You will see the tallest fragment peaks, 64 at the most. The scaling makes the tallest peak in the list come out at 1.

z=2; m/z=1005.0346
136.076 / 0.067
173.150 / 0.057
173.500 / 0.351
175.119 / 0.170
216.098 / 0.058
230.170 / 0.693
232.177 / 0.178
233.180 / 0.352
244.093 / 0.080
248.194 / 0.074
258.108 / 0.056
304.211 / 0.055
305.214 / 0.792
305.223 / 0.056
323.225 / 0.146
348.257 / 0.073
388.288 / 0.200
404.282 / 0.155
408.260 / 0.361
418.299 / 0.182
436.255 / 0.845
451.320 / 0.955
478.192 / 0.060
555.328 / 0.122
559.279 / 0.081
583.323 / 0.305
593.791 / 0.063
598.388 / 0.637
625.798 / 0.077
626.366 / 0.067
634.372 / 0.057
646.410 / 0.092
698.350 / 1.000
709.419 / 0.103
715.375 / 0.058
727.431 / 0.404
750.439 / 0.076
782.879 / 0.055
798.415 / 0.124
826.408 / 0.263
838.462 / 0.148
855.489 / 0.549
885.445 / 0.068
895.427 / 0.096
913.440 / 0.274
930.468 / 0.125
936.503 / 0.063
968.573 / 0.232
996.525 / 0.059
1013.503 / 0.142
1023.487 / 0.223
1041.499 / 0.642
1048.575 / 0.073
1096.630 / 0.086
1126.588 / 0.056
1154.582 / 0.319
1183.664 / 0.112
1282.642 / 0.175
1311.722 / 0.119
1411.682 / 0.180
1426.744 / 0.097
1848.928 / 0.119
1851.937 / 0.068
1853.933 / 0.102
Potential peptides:
- [+304.2071]-MFDQSQIQEFK[+304.2071] (confidence 99%)
Modified residues: a TMTpro tag on the N-terminus and a TMTpro tag on K11
Chemical formula: C78[13C]14H143N17[15N]4O26S
Bonds covered: 10 of 10
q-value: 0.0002
Matched peaks: y1 (451.320); y2 (598.388); y3 (727.431); y4 (855.489); y5 (968.573); y6 (1096.630); y7 (1183.664); y8 (1311.722); y9 (1426.744); b1 (436.255); b2 (583.323); b3 (698.350); b4 (826.408); b5 (913.440); b6 (1041.499); b7 (1154.582); b8 (1282.642); b9 (1411.682); y3-H2O (709.419); y4-NH3 (838.462); b5-H2O (895.427); b6-H2O (1023.487); a1 (408.260); a2 (555.328); a4 (798.415); a5 (885.445); a6 (1013.503); a7 (1126.588); p-NH3 2+ (996.525); int QS (216.098); int DQ (244.093); int QE (258.108); int FDQS (478.192); whole tag (305.214)

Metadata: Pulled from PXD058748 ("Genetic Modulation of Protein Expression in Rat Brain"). Biological source: Rattus norvegicus. The sample: material: whole brain. The protein sample was treated with trypsin for digestion. Acquisition details: instrument Orbitrap Fusion, fragmentation HCD.